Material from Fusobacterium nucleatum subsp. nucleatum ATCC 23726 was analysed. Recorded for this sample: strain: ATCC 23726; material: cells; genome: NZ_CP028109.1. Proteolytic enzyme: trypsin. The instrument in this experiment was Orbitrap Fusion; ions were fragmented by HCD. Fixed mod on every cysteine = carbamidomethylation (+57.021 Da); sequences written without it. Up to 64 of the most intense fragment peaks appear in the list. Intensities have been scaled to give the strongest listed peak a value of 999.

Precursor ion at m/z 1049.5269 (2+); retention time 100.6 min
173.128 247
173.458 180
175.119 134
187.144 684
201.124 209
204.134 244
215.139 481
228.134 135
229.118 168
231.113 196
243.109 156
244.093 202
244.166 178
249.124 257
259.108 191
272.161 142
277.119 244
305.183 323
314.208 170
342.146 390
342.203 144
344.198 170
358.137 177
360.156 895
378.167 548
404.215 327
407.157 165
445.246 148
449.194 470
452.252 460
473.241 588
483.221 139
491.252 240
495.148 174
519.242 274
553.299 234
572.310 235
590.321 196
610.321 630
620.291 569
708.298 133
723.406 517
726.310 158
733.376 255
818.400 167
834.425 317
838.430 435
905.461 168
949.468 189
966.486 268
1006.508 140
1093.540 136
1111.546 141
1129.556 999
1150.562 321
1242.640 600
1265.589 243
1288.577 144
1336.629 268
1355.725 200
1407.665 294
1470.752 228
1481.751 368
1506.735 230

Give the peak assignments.
305.183 -> y3, 452.252 -> y4, 553.299 -> y5, 610.321 -> y6, 723.406 -> y7, 838.430 -> y8, 966.486 -> y9, 1129.556 -> y10, 1242.640 -> y11, 1355.725 -> y12, 1470.752 -> y13, 215.139 -> b2, 272.161 -> b3, 949.468 -> y9-17, 1111.546 -> y10-18, 483.221 -> b5-17, 726.310 -> b7-17, 187.144 -> a2, 244.166 -> a3, 342.203 -> internal DII, 358.137 -> internal NQD, 407.157 -> internal YQD

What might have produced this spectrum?
TLGNNQDIIYQDLGTFGTK
Chance of being right: 99%
Lower-ranked matches: none close

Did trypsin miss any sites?
Missed cleavages: none.

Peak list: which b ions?
b2 and b3.

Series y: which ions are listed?
y3, y4, y5, y6, y7, y8, y9, y10, y11, y12 and y13.

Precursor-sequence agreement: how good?
The theoretical m/z is 1049.5262, which gives an error of +0.7 ppm.